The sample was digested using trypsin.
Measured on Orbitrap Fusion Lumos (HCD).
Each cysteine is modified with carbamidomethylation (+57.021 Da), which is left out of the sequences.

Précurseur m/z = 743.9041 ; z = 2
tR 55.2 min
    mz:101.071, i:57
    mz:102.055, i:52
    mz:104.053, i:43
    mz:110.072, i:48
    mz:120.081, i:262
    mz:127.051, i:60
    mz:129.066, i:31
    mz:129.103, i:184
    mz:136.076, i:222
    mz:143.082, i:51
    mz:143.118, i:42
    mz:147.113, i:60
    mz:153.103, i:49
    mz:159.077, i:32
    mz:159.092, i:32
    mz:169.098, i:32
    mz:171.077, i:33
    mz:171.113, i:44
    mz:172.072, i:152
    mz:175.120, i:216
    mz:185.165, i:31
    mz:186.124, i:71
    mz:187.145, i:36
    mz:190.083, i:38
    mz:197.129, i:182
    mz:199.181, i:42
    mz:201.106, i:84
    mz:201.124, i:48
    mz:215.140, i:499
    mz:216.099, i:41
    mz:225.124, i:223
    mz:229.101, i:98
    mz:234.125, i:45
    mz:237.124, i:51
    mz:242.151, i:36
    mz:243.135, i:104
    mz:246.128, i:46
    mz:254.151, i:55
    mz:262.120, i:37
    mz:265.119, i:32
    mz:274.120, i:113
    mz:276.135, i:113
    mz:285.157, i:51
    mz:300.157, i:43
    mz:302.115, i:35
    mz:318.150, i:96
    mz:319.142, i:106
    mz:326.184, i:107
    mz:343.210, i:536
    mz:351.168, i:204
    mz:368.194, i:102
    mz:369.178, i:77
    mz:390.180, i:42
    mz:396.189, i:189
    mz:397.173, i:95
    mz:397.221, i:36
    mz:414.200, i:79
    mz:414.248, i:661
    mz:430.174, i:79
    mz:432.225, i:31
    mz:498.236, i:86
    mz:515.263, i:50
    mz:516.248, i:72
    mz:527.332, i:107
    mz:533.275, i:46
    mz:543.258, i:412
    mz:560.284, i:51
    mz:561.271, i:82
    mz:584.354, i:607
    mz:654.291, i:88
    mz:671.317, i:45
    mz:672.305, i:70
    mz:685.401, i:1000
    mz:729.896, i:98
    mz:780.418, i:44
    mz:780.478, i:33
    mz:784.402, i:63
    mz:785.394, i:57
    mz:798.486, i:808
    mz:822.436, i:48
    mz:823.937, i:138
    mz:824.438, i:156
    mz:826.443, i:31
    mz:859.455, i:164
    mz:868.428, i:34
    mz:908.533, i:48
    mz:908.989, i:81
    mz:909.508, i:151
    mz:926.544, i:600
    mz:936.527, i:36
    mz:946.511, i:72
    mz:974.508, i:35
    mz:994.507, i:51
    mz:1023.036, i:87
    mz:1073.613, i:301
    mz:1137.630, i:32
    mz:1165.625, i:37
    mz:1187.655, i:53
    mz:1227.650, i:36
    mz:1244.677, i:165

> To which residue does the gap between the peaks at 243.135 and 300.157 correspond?
Difference 57.022, in line with glycine (G) (residue mass 57.021).

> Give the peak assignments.
y1	175.120
y3	343.210
y4	414.248
y5	527.332
y6	584.354
y7	685.401
y8	798.486
y9	926.544
y10	1073.613
y11	1187.655
y12	1244.677
b2	243.135
b3	300.157
b4	414.200
b5	561.271
y3-NH3	326.184
y4-NH3	397.221
y8-H2O	780.478
y9-H2O	908.533
y12-NH3	1227.650
b2-H2O	225.124
b4-H2O	396.189
b4-NH3	397.173
b5-H2O	543.258
b6-H2O	671.317
b6-NH3	672.305
b7-H2O	784.402
a1	102.055
a2	215.140
a5	533.275
internal LG-CO	143.118
internal TG	159.077
internal AP	169.098
internal LG	171.113
internal GN	172.072
internal NF-CO	234.125
internal QL	242.151
internal NF	262.120
internal FQ	276.135
internal LGN	285.157
internal GNF	319.142
internal NFQ	390.180
internal LGNF	432.225
immonium Q	101.071
immonium F	120.081

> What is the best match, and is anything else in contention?
ELGNFQLTGIAPAR
Confidence in the match: almost certain

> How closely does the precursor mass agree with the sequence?
We calculate m/z 743.9043, so the error is -0.2 ppm.

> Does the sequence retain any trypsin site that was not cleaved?
Zero missed sites.

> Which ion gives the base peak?
Identity of m/z 685.401: y7 - the last 7 residues (TGIAPAR), charge 1+.

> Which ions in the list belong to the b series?
b2, b3, b4 and b5.